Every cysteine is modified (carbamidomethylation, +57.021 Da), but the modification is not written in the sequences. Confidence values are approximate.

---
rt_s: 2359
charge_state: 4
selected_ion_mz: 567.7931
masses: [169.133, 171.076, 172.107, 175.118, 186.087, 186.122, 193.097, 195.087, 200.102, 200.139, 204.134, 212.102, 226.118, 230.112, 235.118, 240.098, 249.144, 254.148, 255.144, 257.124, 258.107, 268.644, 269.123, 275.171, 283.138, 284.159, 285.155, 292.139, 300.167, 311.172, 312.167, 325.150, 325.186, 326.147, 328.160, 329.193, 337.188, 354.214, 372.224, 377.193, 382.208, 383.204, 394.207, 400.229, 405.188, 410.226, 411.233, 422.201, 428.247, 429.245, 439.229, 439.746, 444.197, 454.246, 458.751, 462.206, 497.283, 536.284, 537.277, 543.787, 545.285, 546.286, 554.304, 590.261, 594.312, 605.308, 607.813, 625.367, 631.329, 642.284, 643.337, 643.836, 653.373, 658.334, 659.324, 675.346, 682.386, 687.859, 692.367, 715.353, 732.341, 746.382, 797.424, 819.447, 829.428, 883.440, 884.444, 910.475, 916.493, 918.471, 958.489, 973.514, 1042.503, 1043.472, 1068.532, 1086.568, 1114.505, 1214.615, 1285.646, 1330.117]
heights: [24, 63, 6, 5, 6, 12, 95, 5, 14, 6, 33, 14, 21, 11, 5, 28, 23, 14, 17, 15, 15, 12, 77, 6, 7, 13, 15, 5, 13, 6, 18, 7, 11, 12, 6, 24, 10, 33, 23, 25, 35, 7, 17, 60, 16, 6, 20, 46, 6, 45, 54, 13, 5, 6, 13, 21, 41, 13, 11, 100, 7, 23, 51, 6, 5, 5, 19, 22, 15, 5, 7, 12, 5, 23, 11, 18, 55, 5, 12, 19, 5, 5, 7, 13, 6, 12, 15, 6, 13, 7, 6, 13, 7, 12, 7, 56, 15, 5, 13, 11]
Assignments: y2-H2O (186.122) | a2 (193.097) | int(GAA) (200.102) | y2 (204.134) | int(GPA) (226.118) | int(GPV) (254.148) | int(GAAG) (257.124) | int(PGN) (269.123) | y3 (275.171) | int(GPAG) (283.138) | int(GNI) (285.155) | int(GPH) (292.139) | int(GPVG) (311.172) | int(PVGA) (325.186) | y4-H2O (354.214) | y4 (372.224) | int(PGNI) (382.208) | int(P[Oxidation]GPH) (405.188) | y9^2+ (410.226) | y5 (429.245) | int(PGNIG) (439.229) | y10^2+ (458.751) | int(P[Oxidation]GPHG) (462.206) | int(PGNIGP) (536.284) | y19^3+ (537.277) | y12^2+ (543.787) | int(PHGPVG) (545.285) | y14^2+ (607.813) | y7 (625.367) | b7-NH3 (642.284) | y15^2+ (643.337) | b7 (659.324) | y8 (682.386) | y9 (819.447) | y10 (916.493) | y11 (973.514) | y12 (1086.568) | y14 (1214.615) | y15 (1285.646)
Ranked matches:
- GYPGNIGPVGAAGAP[Oxidation]GPHGPVGPAGK, probability 0.90
Chemical formula: C101H154N30O30; Calculated mass: 2267.1447 Da; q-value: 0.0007; From protein: Collagen alpha-2(I) chain (COL1A2, P08123); Taxon: Homo sapiens; Stretches of unproven order: G1-G7, P8-A11, G13-A14, P20-V21, G25-K26

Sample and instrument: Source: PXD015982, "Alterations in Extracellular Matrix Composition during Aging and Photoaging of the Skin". The sample originates from Homo sapiens. Cryo-milled skin was extracted step-wise into a cellular fraction (NaCl/CHAPS), a soluble ECM fraction (chaotrope) and an insoluble ECM fraction (CNBr digest). Each fraction was digested by FASP with trypsin and analysed by nanoLC C18 120-min gradient on an LTQ Orbitrap Velos with top-20 CID. Experimental condition: material: skin, inner arm (sun-protected); extract: insoluble ECM fraction (CNBr digest). Cleaved with trypsin. Mass spectrometer: LTQ Orbitrap Velos.